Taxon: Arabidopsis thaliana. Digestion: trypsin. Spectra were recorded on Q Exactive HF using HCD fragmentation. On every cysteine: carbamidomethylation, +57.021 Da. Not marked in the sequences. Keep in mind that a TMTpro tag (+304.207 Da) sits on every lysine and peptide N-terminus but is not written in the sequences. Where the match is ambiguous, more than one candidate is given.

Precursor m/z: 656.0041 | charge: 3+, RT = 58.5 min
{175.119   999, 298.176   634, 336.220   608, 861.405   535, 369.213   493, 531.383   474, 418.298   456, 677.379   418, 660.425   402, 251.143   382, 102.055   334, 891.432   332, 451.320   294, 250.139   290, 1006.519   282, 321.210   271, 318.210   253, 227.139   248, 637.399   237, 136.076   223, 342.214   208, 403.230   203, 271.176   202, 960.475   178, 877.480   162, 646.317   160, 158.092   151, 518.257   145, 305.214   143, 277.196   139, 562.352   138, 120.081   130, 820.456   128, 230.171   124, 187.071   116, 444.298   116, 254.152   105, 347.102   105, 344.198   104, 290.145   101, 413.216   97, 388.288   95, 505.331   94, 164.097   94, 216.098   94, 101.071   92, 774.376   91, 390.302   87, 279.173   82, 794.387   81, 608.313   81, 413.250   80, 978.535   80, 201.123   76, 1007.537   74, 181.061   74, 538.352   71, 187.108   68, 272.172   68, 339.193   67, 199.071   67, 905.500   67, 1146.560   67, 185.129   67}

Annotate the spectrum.
175.119: y1
290.145: y2
403.230: y3
518.257: y4
646.317: y5
774.376: y6
861.405: y7
960.475: y8
418.298: b1
531.383: b2
660.425: b3
820.456: b4
877.480: b5
1006.519: b6
158.092: y1-NH3
390.302: a1
347.102: internal ECG
101.071: imm Q
102.055: imm E
305.214: tag ion

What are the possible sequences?
LLECGEVSQQDIDR
How sure: confident, 99%
Other possibilities: n/a